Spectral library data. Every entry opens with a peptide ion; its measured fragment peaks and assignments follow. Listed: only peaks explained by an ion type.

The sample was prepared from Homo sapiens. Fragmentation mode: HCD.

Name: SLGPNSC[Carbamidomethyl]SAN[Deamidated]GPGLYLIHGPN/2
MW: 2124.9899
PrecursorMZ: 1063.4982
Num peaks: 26
159.077 39 int SA
173.128 20 a2
201.124 25 b2
212.103 20 y2-H2O
230.114 19 y2
269.125 17 y3-H2O
287.135 38 y3
299.136 15 int PNS
356.156 13 int GPNS
424.193 90 y4
469.241 13 b5
537.280 24 y5
650.362 29 y6
813.428 30 y7
820.391 14 y16-H2O²⁺
934.940 19 y18²⁺
963.446 30 y19²⁺
966.503 14 y9-NH3
1080.583 69 y10
1137.608 100 y11
1235.616 18 y12-NH3
1252.632 93 y12
1323.667 37 y13
1410.709 52 y14
1570.743 27 y15
1657.777 26 y16
Estimated confidence: secure, 99%

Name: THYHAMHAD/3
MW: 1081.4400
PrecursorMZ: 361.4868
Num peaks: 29
110.071 100 immonium H
134.045 25 y1
136.076 12 immonium Y
205.082 22 y2
209.103 10 int HA
211.120 3 a2
239.114 22 b2
269.106 12 int MH
270.121 10 b4²⁺
273.134 14 int HY-CO
301.129 18 int HY
305.638 3 b5²⁺
327.804 19 y8³⁺
340.143 21 int HAM
341.140 14 y6²⁺
342.141 21 y3
372.168 8 int YHA
402.177 10 b3
411.181 7 int AMHA
422.673 9 y7²⁺
439.688 12 b7²⁺
473.182 8 y4
491.203 19 y8²⁺
503.209 4 int YHAM
526.211 3 y5-H2O
539.240 3 b4
544.217 20 y5
610.273 15 b5
681.273 10 y6
Estimated confidence: secure, 99%

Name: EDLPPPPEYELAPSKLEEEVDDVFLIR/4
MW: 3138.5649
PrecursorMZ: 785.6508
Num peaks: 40
102.056 40 a1
120.081 63 immonium F
136.076 51 immonium Y
175.119 42 y1
201.124 25 int DL-CO
217.082 16 a2
227.067 23 b2-H2O
229.119 12 int DL
243.134 14 int EL
245.077 86 b2
259.093 11 int EE
288.204 18 y2
293.114 14 int EY
313.188 23 int PSK
340.150 11 b3-H2O
358.161 28 b3
401.288 27 y3
518.262 33 int PPPPE
548.356 69 y4
552.269 14 b5
555.316 15 int PSKLE
647.425 35 y5
681.324 12 int PPPPEY
684.359 14 int PSKLEE
713.314 14 int PPPEYE
762.453 33 y6
863.442 14 y22³⁺
877.480 81 y7
885.972 13 y15-H2O²⁺
894.974 100 y15²⁺
928.146 17 y24³⁺
930.494 43 y16²⁺
976.553 26 y8
987.035 16 y17²⁺
1105.594 21 y9
1167.520 16 b10
1234.633 24 y10
1363.678 25 y11
1476.758 14 y12
1477.767 15 y12+i
Estimated confidence: secure, 99%

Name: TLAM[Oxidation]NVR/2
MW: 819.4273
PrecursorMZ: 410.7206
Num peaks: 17
157.134 1 int LA-CO
175.119 6 y1
185.129 1 int LA
187.144 100 a2
215.139 19 b2
271.655 4 y5-CH4SO²⁺
274.189 1 y2
286.177 1 b3
303.655 2 y5²⁺
360.197 4 y6²⁺
388.229 8 y3
471.268 9 y4-CH4SO
535.267 13 y4
542.304 64 y5-CH4SO
606.302 78 y5
655.388 2 y6-CH4SO
719.389 2 y6
Estimated confidence: secure, 99%

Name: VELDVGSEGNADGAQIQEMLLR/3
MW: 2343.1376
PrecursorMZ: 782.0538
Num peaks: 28
175.119 28 y1
201.124 41 a2
215.139 15 int EL-CO
217.083 9 int SE
229.118 67 b2
242.150 12 int QI
243.133 11 int EL
244.092 5 int ADG
272.123 12 int DVG
288.202 19 y2
342.204 18 b3
401.286 16 y3
457.229 25 b4
506.783 5 y8-H2O²⁺
532.330 20 y4
556.301 12 b5
661.373 31 y5
771.422 9 y6-H2O
772.407 12 y6-NH3
789.428 100 y6
829.406 6 b8
902.513 65 y7
1013.544 14 y8-NH3
1030.573 36 y8
1049.522 13 y20-H2O²⁺
1101.609 5 y9
1158.635 25 y10
1273.654 19 y11
Estimated confidence: secure, 99%